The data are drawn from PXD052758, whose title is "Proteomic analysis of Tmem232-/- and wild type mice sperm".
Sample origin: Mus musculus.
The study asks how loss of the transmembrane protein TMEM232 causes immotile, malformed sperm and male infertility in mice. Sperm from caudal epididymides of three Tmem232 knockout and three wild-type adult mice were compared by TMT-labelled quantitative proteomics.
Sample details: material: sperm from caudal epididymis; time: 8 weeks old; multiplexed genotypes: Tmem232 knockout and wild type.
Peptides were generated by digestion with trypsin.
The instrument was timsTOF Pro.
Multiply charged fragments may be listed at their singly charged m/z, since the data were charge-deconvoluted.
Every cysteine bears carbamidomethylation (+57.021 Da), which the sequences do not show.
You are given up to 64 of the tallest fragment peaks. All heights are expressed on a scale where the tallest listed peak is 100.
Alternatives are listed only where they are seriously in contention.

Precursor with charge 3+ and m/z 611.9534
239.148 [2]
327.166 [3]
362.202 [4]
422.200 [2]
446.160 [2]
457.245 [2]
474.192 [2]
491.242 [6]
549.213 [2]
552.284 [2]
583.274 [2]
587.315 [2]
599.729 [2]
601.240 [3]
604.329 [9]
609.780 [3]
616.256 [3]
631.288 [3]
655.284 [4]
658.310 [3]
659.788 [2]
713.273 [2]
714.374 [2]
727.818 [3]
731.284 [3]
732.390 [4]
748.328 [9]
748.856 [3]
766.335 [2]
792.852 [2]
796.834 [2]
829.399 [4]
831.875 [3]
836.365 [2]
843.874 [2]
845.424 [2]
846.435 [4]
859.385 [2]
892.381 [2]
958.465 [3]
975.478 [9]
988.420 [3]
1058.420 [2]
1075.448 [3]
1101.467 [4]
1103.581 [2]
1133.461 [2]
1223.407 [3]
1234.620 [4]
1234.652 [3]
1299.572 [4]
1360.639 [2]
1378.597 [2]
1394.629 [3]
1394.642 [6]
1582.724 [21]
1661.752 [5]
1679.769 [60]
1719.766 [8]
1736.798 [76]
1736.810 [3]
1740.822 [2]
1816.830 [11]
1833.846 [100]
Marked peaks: 362.202 -> y3, 422.200 -> b5-H2O, 491.242 -> y4, 549.213 -> int(CMKE), 552.284 -> y9++, 604.329 -> y5, 713.273 -> b7-H2O, 714.374 -> y6-H2O, 727.818 -> b13-H2O++, 731.284 -> b7, 732.390 -> y6, 829.399 -> y7-NH3, 831.875 -> y14-NH3++, 846.435 -> y7, 859.385 -> b8, 958.465 -> y8-NH3, 975.478 -> y8, 988.420 -> b9, 1103.581 -> y9, 1234.620 -> y10, 1394.642 -> y11, 1582.724 -> y13, 1661.752 -> y14-H2O, 1679.769 -> y14, 1719.766 -> y15-NH3, 1736.798 -> y15, 1833.846 -> precursor
Putative peptide: PGPSTCMKENQLESQK
Posterior probability: 0.99
Chemical formula: C74H124N22O28S2
Calculated mass: 1832.8397 Da
Error: -0.7 ppm
Bond coverage: 12 of 15
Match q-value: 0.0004
Observed mass: 1832.838 Da
Specificity: one end was not made by the enzyme
Order not shown by the fragments: S4-T5, S14-K16